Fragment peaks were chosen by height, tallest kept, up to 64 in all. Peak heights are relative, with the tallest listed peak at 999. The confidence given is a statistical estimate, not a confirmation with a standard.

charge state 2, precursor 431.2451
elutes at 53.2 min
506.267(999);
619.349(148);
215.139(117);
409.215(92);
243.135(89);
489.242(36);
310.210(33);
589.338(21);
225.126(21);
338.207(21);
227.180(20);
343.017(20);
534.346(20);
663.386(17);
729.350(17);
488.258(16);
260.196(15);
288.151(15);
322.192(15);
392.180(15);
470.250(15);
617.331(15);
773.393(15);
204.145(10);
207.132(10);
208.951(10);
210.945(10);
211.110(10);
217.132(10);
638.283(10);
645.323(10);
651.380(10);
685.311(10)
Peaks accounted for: 215.14 a(2), 243.14 b(2), 338.21 b(3)-H2O, 409.22 y(3), 488.26 y(4)-H2O, 489.24 y(4)-NH3, 506.27 y(4), 619.35 y(5)
Peptide call: ELLPSFR (95%)
Modifications: none
Calculated monoisotopic mass: 860.4756 Da
Error: +0.1 ppm
Explained intensity: 80%
Observed mass: 860.476 Da
Order taken from the database: E1-L2, S5-R7

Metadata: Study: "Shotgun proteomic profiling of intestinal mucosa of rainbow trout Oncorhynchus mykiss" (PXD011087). Sample organism: Oncorhynchus mykiss. Enzyme used for proteolysis: trypsin. Source instrument: TripleTOF 5600.